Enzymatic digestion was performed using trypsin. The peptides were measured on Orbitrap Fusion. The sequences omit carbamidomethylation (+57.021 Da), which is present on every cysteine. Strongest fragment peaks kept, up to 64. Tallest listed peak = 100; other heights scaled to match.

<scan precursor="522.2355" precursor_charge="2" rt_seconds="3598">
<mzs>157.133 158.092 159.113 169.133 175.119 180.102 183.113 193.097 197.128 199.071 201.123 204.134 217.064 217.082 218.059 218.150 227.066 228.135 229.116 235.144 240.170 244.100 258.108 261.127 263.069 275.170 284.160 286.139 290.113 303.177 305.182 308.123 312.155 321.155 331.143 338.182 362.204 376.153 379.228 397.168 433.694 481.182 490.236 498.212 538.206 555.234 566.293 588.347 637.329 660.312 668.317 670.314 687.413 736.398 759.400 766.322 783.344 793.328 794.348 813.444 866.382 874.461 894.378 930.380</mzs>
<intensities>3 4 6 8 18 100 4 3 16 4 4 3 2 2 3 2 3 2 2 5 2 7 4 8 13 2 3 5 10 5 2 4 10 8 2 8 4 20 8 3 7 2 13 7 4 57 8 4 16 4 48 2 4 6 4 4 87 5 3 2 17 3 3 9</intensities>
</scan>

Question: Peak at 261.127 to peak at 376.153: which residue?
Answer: gap=115.026; residue=aspartate (D); residue mass=115.027

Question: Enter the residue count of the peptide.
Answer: Residues: 8.

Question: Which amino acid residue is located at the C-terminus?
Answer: Arginine, written R.

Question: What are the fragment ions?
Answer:
* 175.119 = y1 +R
* 338.182 = y2 +Y
* 498.212 = y3 +C
* 555.234 = y4 +G
* 668.317 = y5 +L
* 783.344 = y6 +D
* 930.380 = y7 +M[+15.9949]
* 261.127 = b2 +LM[+15.9949]
* 376.153 = b3 +D
* 158.092 = y1-17
* 321.155 = y2-17
* 481.182 = y3-17
* 538.206 = y4-17
* 766.322 = y6-17
* 866.382 = y7-64
* 197.128 = b2-64
* 312.155 = b3-64
* 490.236 = parent-64^2
* 201.123 = int(DL-28)
* 218.059 = int(GC)
* 229.116 = int(DL)
* 263.069 = int(M[+15.9949]D)
* 286.139 = int(DLG)
* 331.143 = int(LGC)

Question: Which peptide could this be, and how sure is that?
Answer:
  LM[+15.9949]DLGCYR	confident
Looks chimeric with: GSYVAGFGSAK (2+, m/z 522.26): y2 218.150, y3 305.182, b3 308.123, y4 362.204, y6 566.293, y7 637.329, y8 736.398